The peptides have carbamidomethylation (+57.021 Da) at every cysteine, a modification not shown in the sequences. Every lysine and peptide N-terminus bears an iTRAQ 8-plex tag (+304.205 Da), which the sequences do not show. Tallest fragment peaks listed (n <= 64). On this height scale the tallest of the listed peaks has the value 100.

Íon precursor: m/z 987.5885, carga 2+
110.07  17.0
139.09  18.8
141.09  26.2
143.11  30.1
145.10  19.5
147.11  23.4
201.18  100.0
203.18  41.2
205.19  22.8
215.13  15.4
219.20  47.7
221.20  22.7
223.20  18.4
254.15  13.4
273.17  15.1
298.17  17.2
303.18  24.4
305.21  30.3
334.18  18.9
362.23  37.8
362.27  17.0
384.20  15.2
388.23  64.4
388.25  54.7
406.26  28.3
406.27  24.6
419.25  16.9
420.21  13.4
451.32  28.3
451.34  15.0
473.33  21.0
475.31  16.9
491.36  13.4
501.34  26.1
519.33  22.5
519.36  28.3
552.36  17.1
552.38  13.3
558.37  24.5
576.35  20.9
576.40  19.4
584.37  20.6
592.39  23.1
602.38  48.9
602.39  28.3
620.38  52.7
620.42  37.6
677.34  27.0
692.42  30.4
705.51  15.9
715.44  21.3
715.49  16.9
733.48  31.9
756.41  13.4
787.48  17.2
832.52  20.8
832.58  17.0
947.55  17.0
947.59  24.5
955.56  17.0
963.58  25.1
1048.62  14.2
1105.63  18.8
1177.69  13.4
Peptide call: TLTIVDTGIGM[Oxidation]TK
Confidence in the match: moderate
Could also be: TLTLVDTGIGM[Oxidation]TK - very weak
I/L variants: identical fragment masses.
Fragment annotation, taking the likeliest candidate: 305.21 whole tag; 406.26 b1; 451.32 y1; 491.36 a2; 501.34 b2-H2O; 519.33 b2; 552.36 y2; 592.39 a3; 602.38 b3-H2O; 620.38 b3; 692.42 y4-CH4SO; 733.48 b4; 756.41 y4; 947.55 b6; 955.56 parent-CH4SO(2+); 963.58 y7-CH4SO; 1048.62 b7; 1105.63 b8

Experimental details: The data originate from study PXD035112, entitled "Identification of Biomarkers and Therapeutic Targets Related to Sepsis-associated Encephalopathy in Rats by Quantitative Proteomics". The sample was prepared from Rattus norvegicus. The sample: strain: Sprague-Dawley; material: whole brain tissue; time: 24 h after surgery; mixed groups: cecal ligation and puncture sepsis and sham surgery. Protease used: trypsin. Instrument | TripleTOF 5600.